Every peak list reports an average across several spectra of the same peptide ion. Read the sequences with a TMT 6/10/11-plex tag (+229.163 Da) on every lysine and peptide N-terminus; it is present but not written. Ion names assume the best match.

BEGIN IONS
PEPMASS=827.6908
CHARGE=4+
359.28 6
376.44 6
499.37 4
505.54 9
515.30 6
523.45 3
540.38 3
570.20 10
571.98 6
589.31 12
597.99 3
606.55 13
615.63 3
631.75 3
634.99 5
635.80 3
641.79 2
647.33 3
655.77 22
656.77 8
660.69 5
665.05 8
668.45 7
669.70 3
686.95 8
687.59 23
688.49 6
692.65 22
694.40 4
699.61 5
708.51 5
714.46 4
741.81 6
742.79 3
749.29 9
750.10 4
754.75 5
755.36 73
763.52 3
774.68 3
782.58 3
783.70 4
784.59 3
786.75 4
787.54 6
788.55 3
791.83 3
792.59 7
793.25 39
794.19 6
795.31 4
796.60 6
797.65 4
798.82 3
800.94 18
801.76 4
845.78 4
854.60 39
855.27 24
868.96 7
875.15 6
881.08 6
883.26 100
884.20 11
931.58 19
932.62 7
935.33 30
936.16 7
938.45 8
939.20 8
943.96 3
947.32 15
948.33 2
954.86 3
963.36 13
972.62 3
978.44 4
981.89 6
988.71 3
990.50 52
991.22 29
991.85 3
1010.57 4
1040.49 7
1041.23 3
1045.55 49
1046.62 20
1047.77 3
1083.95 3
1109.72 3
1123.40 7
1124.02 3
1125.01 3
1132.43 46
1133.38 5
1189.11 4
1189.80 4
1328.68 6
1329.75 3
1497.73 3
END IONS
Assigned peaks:
m/z 376.44: y1 +K
m/z 505.54: y2 +E
m/z 668.45: y3 +Y
m/z 796.60: y4 +Q
m/z 692.65: y7(2+) +DKD
m/z 854.60: y10(2+) +PQV
m/z 883.26: y11(2+) +G
m/z 947.32: y12(2+) +Q
m/z 990.50: y13(2+) +S
m/z 1132.43: y16(2+) +PSV
m/z 755.36: y16(3+)
m/z 793.25: y17(3+) +N
m/z 687.59: b5
m/z 931.58: b7 +PF
m/z 1045.55: b8 +N
m/z 1328.68: b11 +PSV
m/z 665.05: b11(2+)
m/z 800.94: b14(2+) +SQG
m/z 963.36: b17(2+) +PQV
m/z 749.29: y16-H2O(3+)
m/z 688.49: b5 isotope
m/z 932.62: b7 isotope
m/z 1046.62: b8 isotope
m/z 1329.75: b11 isotope
Sequence: SVVGDPFNPSVSQGPQVDKDQYEK
Confidence: 0.99
Mods: only the fixed ones | Explained intensity: 57% | Order not shown by the fragments: S1-D5, P6-F7, P9-V11, P15-V17, D18-D20

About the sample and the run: Sample from Zea mays. Fragmentation mode: CID. MS2 resolution: low (0.5 m/z tolerance).